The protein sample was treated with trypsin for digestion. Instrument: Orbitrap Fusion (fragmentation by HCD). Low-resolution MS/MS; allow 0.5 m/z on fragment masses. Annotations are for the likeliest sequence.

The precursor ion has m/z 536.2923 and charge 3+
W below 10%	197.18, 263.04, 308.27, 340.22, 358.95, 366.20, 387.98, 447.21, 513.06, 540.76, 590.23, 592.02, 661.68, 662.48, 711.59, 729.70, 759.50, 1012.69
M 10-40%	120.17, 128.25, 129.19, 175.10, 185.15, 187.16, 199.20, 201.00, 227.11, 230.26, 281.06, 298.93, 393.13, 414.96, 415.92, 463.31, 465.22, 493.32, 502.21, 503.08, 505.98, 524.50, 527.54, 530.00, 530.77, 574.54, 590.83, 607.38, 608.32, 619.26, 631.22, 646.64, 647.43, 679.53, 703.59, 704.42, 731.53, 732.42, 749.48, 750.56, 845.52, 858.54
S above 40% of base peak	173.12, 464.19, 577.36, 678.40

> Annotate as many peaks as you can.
[(120.17, "immonium F"), (173.12, "a2"), (175.10, "y1"), (197.18, "y3(2+)"), (201.00, "b2"), (393.13, "y3"), (447.21, "y4-NH3"), (464.19, "y4"), (577.36, "y5"), (678.40, "y6"), (679.53, "y6 M+1"), (711.59, "b7"), (749.48, "y7"), (750.56, "y7 M+1"), (858.54, "b8")]

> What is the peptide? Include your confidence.
VTKLPDGFATIAMSR [confident]

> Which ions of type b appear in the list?
b2, b7 and b8.

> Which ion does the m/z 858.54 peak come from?
What appears at m/z 858.54 is b8, namely the first 8 residues (VTKLPDGF), charge 1+.